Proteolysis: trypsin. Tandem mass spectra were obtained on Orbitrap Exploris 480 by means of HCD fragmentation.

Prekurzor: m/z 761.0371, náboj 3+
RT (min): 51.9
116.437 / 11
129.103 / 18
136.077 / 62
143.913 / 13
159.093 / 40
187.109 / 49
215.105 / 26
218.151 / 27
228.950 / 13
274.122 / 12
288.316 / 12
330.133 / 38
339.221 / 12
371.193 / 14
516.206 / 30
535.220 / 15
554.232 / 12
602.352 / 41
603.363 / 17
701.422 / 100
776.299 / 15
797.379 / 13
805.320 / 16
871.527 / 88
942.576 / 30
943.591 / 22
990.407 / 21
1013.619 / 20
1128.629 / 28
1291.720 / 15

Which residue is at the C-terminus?
K = lysine.

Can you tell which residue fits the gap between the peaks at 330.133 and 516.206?
The match is tryptophan (W): gap 186.073, residue mass 186.079.

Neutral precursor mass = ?
2280.089 Da, where the mass equals 3 times (m/z − 1.00728).

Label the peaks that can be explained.
y7 701.42
y9 871.53
immonium Y 136.08
a2 187.11
y6 602.35
immonium W 159.09
b3 330.13
y10 942.58
b4 516.21
y12 1128.63
y2 218.15
b2 215.11
b9 990.41
y1-H2O 129.10
b7 805.32
internal VAEA 371.19

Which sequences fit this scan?
DVDWMSANAYDAAGIVAEAIAK 99%